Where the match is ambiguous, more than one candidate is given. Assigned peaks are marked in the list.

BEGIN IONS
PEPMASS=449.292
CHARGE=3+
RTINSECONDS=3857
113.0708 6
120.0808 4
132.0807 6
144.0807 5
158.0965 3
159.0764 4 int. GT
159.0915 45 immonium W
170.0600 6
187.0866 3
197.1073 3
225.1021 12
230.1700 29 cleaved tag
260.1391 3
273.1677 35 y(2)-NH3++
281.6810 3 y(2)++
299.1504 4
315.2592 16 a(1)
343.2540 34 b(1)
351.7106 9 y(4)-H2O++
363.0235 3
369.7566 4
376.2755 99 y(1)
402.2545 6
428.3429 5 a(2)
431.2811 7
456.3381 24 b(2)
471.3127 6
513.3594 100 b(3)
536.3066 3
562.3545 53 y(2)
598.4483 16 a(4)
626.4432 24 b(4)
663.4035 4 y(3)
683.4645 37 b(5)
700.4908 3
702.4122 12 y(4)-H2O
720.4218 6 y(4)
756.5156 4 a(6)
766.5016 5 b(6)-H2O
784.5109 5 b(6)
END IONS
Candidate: [+229.1629]-LIGLGTWK[+229.1629] (high, 99%)
Modified residues: a TMT 6/10/11-plex tag on the N-terminus and a TMT 6/10/11-plex tag on K8
Bond coverage: 7 of 7
Neutral mass: 1344.854 Da
Cleavage: one end was not made by the enzyme
Order taken from the database: none

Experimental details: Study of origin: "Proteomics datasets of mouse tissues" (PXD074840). This sample is of Mus musculus origin. Conditions of this sample: strain: C57BL/6N; sex: male and female mixed in TMT set. The protein sample was treated with trypsin for digestion. Fragmentation: HCD; instrument: Orbitrap Exploris 240.